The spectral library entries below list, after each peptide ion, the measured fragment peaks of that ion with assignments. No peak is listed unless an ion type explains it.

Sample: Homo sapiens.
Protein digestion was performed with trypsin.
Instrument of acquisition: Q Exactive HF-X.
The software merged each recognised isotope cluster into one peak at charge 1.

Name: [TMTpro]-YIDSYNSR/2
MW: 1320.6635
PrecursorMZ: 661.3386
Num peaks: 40
112.087 7 R-NH3 immonium
136.076 24 Y immonium
157.109 1 y1-H2O
158.093 12 y1-NH3
175.119 32 y1
201.124 2 ID-CO internal
202.082 4 NS internal
203.067 1 DS internal
223.108 5 SY-CO internal
229.119 2 ID internal
245.125 6 y2-NH3
251.103 4 SY internal
262.151 6 y2
278.114 3 YN internal
305.214 10 whole tag
359.168 11 y3-NH3
365.146 3 SYN internal
376.193 3 y3
440.283 6 a1
468.278 14 b1
480.173 2 DSYN internal
522.232 1 y4-NH3
539.259 4 y4
553.368 1 a2
581.364 5 b2
608.280 6 y5-H2O
609.259 3 y5-NH3
626.290 100 y5
652.334 2 precursor-H2O²⁺
696.390 18 b3
724.286 4 y6-NH3
741.317 6 y6
755.423 2 a4
765.412 4 b4-H2O
783.422 11 b4
837.376 1 y7-NH3
854.401 5 y7
918.491 2 a5
946.486 3 b5
1060.532 2 b6
Chance of being right: 0.99

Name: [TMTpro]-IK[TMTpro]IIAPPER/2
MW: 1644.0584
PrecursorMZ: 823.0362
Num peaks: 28
112.087 2 R-NH3 immonium
158.092 2 y1-NH3
175.119 24 y1
305.214 9 whole tag
384.188 3 y3-NH3
390.303 6 a1
401.213 2 y3
418.298 10 b1
480.255 2 y4-H2O
481.241 13 y4-NH3
498.267 29 y4
538.888 5 b4²⁺
569.304 11 y5
574.407 8 b5²⁺
659.477 2 K[TMTpro]II internal
682.387 7 y6
730.512 3 K[TMTpro]IIA internal
795.473 8 y7
814.522 3 precursor-NH3²⁺
850.601 11 b2
935.690 2 a3
963.686 15 b3
1048.776 4 a4
1076.769 11 b4
1119.812 2 a5
1147.805 11 b5
1227.774 10 y8
1645.067 100 precursor
Chance of being right: 0.99